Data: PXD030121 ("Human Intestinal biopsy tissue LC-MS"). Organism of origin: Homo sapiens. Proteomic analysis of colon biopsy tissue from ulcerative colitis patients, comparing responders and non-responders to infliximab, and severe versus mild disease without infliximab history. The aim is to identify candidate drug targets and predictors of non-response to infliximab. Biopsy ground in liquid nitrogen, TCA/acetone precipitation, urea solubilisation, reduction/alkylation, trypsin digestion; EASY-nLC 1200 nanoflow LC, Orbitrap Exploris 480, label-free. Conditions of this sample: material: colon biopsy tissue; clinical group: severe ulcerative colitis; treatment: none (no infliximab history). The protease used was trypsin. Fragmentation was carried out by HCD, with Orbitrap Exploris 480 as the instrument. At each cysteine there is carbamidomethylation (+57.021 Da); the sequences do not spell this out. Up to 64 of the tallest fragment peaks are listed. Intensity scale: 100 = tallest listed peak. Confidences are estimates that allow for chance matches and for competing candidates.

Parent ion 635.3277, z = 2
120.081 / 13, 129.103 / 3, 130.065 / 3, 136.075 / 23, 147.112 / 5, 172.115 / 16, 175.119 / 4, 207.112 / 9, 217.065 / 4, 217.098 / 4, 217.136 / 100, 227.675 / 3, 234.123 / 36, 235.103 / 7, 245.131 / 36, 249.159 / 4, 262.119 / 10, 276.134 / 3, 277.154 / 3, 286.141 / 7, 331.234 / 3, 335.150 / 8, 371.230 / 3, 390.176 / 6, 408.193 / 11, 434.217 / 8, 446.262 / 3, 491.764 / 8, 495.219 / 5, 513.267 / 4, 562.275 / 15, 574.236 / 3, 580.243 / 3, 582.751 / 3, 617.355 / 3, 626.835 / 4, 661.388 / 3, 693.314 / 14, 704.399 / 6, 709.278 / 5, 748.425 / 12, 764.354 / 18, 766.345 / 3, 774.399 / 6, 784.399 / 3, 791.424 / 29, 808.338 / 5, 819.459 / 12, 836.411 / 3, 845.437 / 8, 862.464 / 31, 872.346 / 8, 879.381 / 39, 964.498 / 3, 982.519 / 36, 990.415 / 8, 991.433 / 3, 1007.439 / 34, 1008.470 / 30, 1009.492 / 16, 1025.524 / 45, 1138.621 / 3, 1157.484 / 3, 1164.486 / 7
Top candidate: MIYASSK[Carbamyl]DAIK
Est. probability: 90%
Other possibilities: none close
Modifications: carbamylation on K7 | Elemental formula: C55H92N14O18S | Share of listed intensity explained: 44% | Cleavages seen: 9 of 10 | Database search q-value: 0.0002 | Measured neutral mass: 1268.641 Da | Order not shown by the fragments: A9-I10
Identified fragments: 217.136 a2+ | 1025.524 y9+ | 245.131 b2+ | 862.464 y8+ | 791.424 y7+ | 136.075 imm Y | 562.275 b10++ | 408.193 b3+ | 845.437 y8-NH3+ | 704.399 y6+ | 774.399 y7-NH3+ | 147.112 y1+ | 249.159 internal IY-CO | 513.267 y9++ | 446.262 y4+ | 331.234 y3+ | 129.103 y1-H2O+ | 617.355 y5+ | 277.154 internal IY | 1138.621 y10+